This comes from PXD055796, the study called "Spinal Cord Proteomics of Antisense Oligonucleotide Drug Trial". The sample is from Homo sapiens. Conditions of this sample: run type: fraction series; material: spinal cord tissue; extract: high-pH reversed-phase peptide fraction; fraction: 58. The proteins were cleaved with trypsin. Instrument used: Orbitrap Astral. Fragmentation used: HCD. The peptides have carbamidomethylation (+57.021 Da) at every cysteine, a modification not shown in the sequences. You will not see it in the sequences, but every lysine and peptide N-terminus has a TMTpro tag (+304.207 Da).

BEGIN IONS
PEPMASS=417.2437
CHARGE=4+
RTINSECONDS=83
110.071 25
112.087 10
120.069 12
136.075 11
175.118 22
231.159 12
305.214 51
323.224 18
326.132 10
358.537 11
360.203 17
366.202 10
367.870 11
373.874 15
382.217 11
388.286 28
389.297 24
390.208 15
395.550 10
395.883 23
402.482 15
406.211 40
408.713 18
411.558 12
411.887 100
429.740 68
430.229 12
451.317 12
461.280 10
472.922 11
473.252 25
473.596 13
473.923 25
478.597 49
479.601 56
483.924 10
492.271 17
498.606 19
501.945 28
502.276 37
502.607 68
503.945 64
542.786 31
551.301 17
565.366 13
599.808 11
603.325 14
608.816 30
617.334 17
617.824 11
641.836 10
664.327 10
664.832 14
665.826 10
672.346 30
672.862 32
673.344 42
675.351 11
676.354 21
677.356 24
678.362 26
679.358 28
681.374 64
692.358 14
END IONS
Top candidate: REERPENK, strong, 90%
Calculated monoisotopic mass: 1664.9455 Da
Error: +0.1 ppm
Intensity explained: 17%
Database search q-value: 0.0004
Precursor neutral mass: 1664.946 Da
Matched peaks:
112.087 → imm R-NH3
231.159 → b1(2+)
305.214 → cleaved tag
360.203 → b3(2+)
367.870 → b6(3+)
429.740 → b4-NH3(2+)
451.317 → y1
542.786 → b6-NH3(2+)
551.301 → b6(2+)
565.366 → y2
599.808 → b7-NH3(2+)
603.325 → y7(2+)